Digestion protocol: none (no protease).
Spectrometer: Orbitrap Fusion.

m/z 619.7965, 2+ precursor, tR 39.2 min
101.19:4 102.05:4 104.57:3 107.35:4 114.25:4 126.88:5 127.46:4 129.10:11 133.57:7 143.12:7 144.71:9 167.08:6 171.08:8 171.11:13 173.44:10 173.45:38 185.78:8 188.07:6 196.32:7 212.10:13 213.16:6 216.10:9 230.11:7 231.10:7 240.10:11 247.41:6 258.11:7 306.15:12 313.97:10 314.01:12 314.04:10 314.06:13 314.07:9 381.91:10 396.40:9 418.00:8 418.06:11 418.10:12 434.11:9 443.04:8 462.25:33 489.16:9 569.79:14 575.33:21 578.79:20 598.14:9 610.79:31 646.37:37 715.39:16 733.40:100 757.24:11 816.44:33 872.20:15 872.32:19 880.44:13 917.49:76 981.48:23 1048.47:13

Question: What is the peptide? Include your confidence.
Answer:
1. QETM[+15.9949]SAIRTW: 0.99

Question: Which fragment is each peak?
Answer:
306.15 y2
462.25 y3
575.33 y4
646.37 y5
733.40 y6
880.44 y7
981.48 y8
258.11 b2
715.39 y6-H2O
816.44 y7-CH4SO
917.49 y8-CH4SO
240.10 b2-H2O
489.16 b4-NH3
230.11 a2
610.79 parent-H2O^2
102.05 immonium E

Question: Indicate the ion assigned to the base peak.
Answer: That peak, m/z 733.40, is y6: the last 6 residues (SAIRTW), charge 1+.

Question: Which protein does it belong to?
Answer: Dystrophin (DMD, P11532), residues 945 to 954.

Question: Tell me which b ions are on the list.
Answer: b2.

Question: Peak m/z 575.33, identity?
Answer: m/z 575.33 is labelled y4, which refers to the last 4 residues (IRTW), charge 1+.